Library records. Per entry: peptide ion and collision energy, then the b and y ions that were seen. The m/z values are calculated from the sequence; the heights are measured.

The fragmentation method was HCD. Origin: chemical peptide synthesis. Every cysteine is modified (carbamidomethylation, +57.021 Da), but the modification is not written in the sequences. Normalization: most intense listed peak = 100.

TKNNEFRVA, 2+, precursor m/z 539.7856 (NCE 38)
[849.421 100] (y7);
[492.293 33] (y4);
[735.378 31] (y6);
[230.150 22] (b2);
[489.262 13] (y8(2+));
[621.336 12] (y5);
[344.193 7] (b3);
[345.224 7] (y3);
[445.728 4] (b7(2+));
[189.123 2] (y2);
[977.516 1] (y8)

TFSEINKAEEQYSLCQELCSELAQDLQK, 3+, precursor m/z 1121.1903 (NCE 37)
[702.378 100] (y6);
[503.282 94] (y4);
[249.123 80] (b2);
[1031.537 72] (y9);
[631.341 71] (y5);
[815.462 58] (y7);
[388.255 54] (y3);
[1191.567 49] (y10);
[275.171 43] (y2);
[147.113 39] (y1);
[1304.651 39] (y11);
[1020.500 37] (b9);
[465.198 36] (b4);
[1149.542 35] (b10);
[336.155 32] (b3);
[891.457 31] (b8);
[578.282 18] (b5);
[820.420 18] (b7);
[944.505 18] (y8);
[1277.601 18] (b11);
[1029.460 16] (b17(2+));
[1433.694 16] (y12);
[692.325 10] (b6)

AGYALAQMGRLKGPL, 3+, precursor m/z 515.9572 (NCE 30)
[592.353 100] (y11(2+));
[627.871 97] (y12(2+));
[535.811 93] (y10(2+));
[292.129 48] (b3);
[286.176 29] (y3);
[229.155 24] (y2);
[500.292 23] (y9(2+));
[737.914 21] (y14(2+));
[871.518 19] (y8);
[709.403 16] (y13(2+));
[363.166 15] (b4);
[740.478 15] (y7);
[129.066 11] (b2);
[999.577 10] (y9);
[1070.614 10] (y10);
[414.271 7] (y4);
[132.102 5] (y1);
[436.263 5] (y8(2+));
[476.250 4] (b5);
[370.742 1] (y7(2+));
[683.456 1] (y6);
[1183.698 1] (y11)

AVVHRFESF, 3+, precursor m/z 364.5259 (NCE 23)
[463.746 100] (b8(2+));
[166.086 43] (y1);
[420.230 39] (b7(2+));
[461.233 33] (y7(2+));
[510.767 17] (y8(2+));
[171.113 15] (b2);
[411.698 12] (y6(2+));
[253.118 6] (y2);
[822.389 5] (y6);
[355.708 4] (b6(2+));
[270.181 3] (b3);
[685.330 3] (y5);
[282.174 2] (b5(2+));
[407.240 2] (b4);
[563.341 2] (b5);
[839.452 2] (b7)

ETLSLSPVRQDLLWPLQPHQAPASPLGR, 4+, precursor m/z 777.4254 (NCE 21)
[734.905 100] (y14(2+));
[855.135 45] (y23(3+));
[827.944 42] (y15(2+));
[826.124 27] (y22(3+));
[921.840 24] (y25(3+));
[552.299 15] (y15(3+));
[892.829 15] (y24(3+));
[884.486 14] (y16(2+));
[959.535 14] (y26(3+));
[490.272 10] (y14(3+));
[670.364 10] (b12(2+));
[726.906 9] (b13(2+));
[819.946 9] (b14(2+));
[231.098 6] (b2);
[565.807 6] (y11(2+));
[1452.806 5] (b13);
[431.214 4] (b4);
[613.822 4] (b11(2+));
[768.436 4] (y8);
[344.182 3] (b3);
[544.298 3] (b5);
[631.330 3] (b6);
[686.378 3] (y13(2+));
[697.399 3] (y7);
[827.451 3] (b8);
[589.993 2] (y16(3+));
[629.836 2] (y12(2+));
[760.750 2] (y20(3+));
[941.028 2] (y17(2+));
[1130.607 2] (y11);
[1339.722 2] (b12);
[896.495 1] (y9);
[998.542 1] (y18(2+))

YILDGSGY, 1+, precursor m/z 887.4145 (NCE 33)
[277.155 100] (b2);
[239.103 21] (y2);
[611.267 13] (y6);
[182.081 11] (y1);
[498.183 11] (y5);
[326.135 10] (y3);
[505.266 10] (b4);
[383.156 7] (y4);
[390.239 6] (b3);
[562.287 2] (b5)

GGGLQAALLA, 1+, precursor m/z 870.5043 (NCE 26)
[668.373 100] (b8);
[555.289 58] (b7);
[781.457 52] (b9);
[484.251 23] (b6);
[413.214 12] (b5);
[285.156 9] (b4);
[586.356 3] (y6);
[458.297 2] (y5);
[203.139 1] (y2)

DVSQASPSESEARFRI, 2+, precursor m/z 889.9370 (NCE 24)
[832.424 100] (y15(2+));
[824.390 12] (b15(2+));
[662.410 8] (y5);
[878.484 8] (y7);
[782.889 6] (y14(2+));
[501.230 5] (b5);
[639.826 5] (y11(2+));
[596.309 4] (y10(2+));
[215.103 3] (b2);
[588.262 3] (b6);
[430.193 2] (b4);
[435.271 2] (y3);
[675.344 2] (y12(2+));
[739.373 2] (y13(2+));
[901.390 2] (b9);
[1191.612 2] (y10)

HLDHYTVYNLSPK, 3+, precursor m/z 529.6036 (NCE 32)
[244.166 100] (y2);
[503.236 88] (b4);
[384.177 77] (b6(2+));
[721.388 46] (y6);
[331.198 36] (y3);
[333.653 36] (b5(2+));
[252.122 34] (b4(2+));
[572.265 33] (b9(2+));
[366.177 29] (b3);
[921.504 27] (y8);
[820.456 25] (y7);
[251.150 21] (b2);
[147.113 20] (y1);
[433.711 18] (b7(2+));
[558.325 18] (y5);
[515.243 13] (b8(2+));
[444.282 9] (y4);
[666.299 8] (b5);
[866.416 8] (b7);
[767.347 7] (b6);
[628.807 5] (b10(2+));
[1143.522 4] (b9);
[725.372 3] (y12(2+));
[1029.479 3] (b8);
[1084.567 3] (y9);
[611.317 2] (y10(2+));
[668.830 2] (y11(2+))

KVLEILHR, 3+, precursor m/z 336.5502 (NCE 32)
[312.178 100] (y2);
[425.262 85] (y3);
[175.119 84] (y1);
[667.389 65] (y5);
[538.346 55] (y4);
[780.473 23] (y6);
[156.593 21] (y2(2+));
[341.255 7] (b3);
[470.297 7] (b4)